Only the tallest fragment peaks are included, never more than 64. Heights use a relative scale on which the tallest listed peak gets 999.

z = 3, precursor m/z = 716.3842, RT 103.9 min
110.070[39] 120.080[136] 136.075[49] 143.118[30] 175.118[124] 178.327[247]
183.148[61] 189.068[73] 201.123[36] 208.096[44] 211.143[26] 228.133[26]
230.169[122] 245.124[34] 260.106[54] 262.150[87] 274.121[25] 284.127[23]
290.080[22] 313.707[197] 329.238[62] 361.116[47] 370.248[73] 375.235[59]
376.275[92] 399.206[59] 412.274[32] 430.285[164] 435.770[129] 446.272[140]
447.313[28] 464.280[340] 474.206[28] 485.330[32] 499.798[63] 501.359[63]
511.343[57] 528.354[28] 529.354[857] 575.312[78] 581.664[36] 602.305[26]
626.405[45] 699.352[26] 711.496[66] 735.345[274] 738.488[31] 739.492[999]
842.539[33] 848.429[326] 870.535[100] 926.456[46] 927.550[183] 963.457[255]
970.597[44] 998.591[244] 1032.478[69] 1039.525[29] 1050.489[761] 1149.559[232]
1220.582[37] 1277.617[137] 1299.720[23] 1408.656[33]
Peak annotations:
mz,ion
175.118,y1
183.148,int PL-CO
189.068,int MG
201.123,int TV
211.143,int PL
228.133,int GAV
230.169,intact tag
245.124,y2-NH3
260.106,int MGA
262.150,y2
274.121,int LC[Carbamidomethyl]
290.080,int C[Carbamidomethyl]E
329.238,b1
361.116,int C[Carbamidomethyl]EA
375.235,y3
399.206,int PLMG
412.274,b2-H2O
430.285,b2
446.272,y4
501.359,a3
511.343,b3-H2O
529.354,b3
575.312,y5
626.405,b4
711.496,a5
735.345,y6
739.492,b5
842.539,a6
848.429,y7
870.535,b6
927.550,b7
963.457,y8
970.597,a8
998.591,b8
1032.478,y9-H2O
1050.489,y9
1149.559,y10
1220.582,y11
1277.617,y12
1299.720,b11
1408.656,y13
Leading candidate: [TMT6plex]-VTVPLMGAVSDLC[Carbamidomethyl]EALSR
Probability correct: 0.99
Modifications: a TMT 6/10/11-plex tag on the N-terminus and carbamidomethylation on C13; Chemical formula: C89[13C]4H160N23[15N]O29S2; Calculated mass: 2146.1329 Da; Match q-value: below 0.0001; Precursor neutral mass: 2146.131 Da; Residues whose order the peaks leave open: none

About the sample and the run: Biological source: Homo sapiens. Recorded for this sample: material: cultured cells. The proteins had been digested by trypsin. Recorded with HCD fragmentation (instrument: Orbitrap Fusion Lumos).